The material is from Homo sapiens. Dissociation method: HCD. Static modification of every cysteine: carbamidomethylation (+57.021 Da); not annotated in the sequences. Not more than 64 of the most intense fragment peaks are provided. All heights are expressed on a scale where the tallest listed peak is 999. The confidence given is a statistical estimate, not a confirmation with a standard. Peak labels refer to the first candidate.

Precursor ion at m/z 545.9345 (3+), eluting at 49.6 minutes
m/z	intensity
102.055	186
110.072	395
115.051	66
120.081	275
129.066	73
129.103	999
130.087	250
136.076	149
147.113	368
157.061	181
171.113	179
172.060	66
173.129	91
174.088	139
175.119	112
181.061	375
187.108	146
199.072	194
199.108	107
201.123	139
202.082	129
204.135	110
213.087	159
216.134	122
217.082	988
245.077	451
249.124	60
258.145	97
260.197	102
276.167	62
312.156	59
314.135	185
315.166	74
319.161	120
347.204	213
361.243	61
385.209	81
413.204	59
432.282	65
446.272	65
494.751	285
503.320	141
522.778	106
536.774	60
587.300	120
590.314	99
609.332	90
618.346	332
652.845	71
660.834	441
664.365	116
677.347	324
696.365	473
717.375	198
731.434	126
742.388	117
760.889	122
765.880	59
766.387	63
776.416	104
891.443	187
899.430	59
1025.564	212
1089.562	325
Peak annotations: 102.06 [imm. E]; 129.10 [y1-H2O]; 130.09 [y1-NH3]; 147.11 [y1]; 217.08 [a2]; 245.08 [b2]; 260.20 [y2]; 314.14 [b6-NH3++]; 361.24 [y3]; 432.28 [y4]; 503.32 [y5]; 536.77 [y10-NH3++]; 609.33 [y11++]; 618.35 [y6]; 652.85 [y12++]; 664.37 [y13-CH4SO++]; 696.37 [y13++]; 731.43 [y7]; 760.89 [y14++]; 1025.56 [y10-CH4SO]; 1089.56 [y10]
Putative peptide: DESSKPNM(ox)IDAATLK
Estimated confidence: 99%
Calculated monoisotopic mass: 1634.7822 Da
Error: -0.3 ppm
Intensity explained: 48%
Neutral mass: 1634.782 Da